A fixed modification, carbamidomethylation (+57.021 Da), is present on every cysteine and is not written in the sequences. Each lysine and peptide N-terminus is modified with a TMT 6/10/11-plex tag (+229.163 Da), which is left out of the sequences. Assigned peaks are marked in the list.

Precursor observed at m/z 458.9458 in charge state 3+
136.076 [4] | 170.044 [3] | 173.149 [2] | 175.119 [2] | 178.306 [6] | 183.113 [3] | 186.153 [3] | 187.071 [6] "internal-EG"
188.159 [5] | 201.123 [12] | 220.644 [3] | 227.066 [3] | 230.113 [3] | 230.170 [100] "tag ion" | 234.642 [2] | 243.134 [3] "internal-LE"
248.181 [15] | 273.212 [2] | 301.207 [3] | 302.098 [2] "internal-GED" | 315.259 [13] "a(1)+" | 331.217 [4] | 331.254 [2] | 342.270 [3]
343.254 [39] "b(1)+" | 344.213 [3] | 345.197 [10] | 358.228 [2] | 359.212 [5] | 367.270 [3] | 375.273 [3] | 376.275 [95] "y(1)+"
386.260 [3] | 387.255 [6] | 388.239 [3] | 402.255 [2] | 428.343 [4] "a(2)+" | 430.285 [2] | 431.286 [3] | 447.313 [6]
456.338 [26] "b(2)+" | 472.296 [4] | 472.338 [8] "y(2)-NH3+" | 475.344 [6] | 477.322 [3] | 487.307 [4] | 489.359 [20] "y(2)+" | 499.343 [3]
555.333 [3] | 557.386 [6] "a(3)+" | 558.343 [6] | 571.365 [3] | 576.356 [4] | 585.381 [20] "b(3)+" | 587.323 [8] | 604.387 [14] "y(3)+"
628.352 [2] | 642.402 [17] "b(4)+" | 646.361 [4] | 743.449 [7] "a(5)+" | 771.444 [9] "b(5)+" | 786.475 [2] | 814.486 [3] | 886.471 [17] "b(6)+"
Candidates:
#1 LLEGEDIK - 0.99
Mods: only the fixed ones
Calculated monoisotopic mass: 1373.8172 Da
Mass error: -1.2 ppm
Share of listed intensity explained: 68%
Cleavages seen: 7 of 7
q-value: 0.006
Protein's organism: Mus musculus
Order taken from the database: none

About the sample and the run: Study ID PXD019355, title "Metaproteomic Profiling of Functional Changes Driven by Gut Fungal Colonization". The sample analysed here came from Mus musculus. Proteins were digested with trypsin. For these measurements the instrument was Orbitrap Fusion Lumos and fragmentation was done by HCD.